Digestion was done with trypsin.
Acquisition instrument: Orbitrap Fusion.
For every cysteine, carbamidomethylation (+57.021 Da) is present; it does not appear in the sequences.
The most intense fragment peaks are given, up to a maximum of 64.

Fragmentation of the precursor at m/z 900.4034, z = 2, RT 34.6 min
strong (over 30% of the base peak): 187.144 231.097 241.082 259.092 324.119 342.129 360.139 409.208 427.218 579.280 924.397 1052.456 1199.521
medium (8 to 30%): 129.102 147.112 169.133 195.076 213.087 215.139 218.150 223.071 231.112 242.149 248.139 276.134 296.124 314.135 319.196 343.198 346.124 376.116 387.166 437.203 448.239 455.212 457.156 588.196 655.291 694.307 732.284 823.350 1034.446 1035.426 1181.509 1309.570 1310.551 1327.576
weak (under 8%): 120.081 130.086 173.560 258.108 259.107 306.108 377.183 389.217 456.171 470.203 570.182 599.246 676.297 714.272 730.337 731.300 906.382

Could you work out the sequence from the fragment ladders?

At charge 2+, a precursor m/z of 900.4034 gives a neutral mass of 1798.792 Da.

The y-ion series, read from the C-terminus, with a start of 19.018 (water plus a proton):
y1 147.112: +128.094 = K
y2 218.150: +71.038 = A
y3 319.196: +101.046 = T
y4 448.239: +129.043 = E
y5 579.280: +131.041 = M
y6 694.307: +115.027 = D
y7 823.350: +129.043 = E
y8 924.397: +101.047 = T
y9 1052.456: +128.059 = Q
y10 1199.521: +147.065 = F
y11 1327.576: +128.055 = Q
From the end of the y ladder to the whole peptide (MH+): 472.22 = an unassigned stretch

b series from the N-terminal end, starting value H+ (1.007):
b2 259.092: +258.085 = maybe E + E
b3 360.139: +101.047 = T

Joining the ladders at b 360.139 and y 1327.576: 113.09 = L/I

Reading, N- to C-terminus: [258.085 Da]TLQFQTEDMETAK (unresolved stretches are given as masses). Each L may be isoleucine.

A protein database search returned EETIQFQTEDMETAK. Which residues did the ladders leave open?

EE weighs 258.085, for the gap of 258.085.
The peptide's calculated mass is 1798.793 Da.

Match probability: 99%
Assignments:
mz,ion
120.081,immonium F
129.102,y1-H2O
130.086,y1-NH3
147.112,y1
187.144,internal-TI-CO
215.139,internal-TI
218.150,y2
231.097,a2
241.082,b2-H2O
242.149,internal-IQ
248.139,internal-QF-CO
259.092,b2
276.134,internal-QF
319.196,y3
342.129,b3-H2O
343.198,internal-TIQ
346.124,internal-TED
360.139,b3
376.116,internal-EDM
377.183,internal-FQT
389.217,internal-IQF
448.239,y4
455.212,b4-H2O
579.280,y5
655.291,y11-H2O²⁺
676.297,y6-H2O
694.307,y6
730.337,b6-H2O
823.350,y7
906.382,y8-H2O
924.397,y8
1034.446,y9-H2O
1035.426,y9-NH3
1052.456,y9
1181.509,y10-H2O
1199.521,y10
1309.570,y11-H2O
1310.551,y11-NH3
1327.576,y11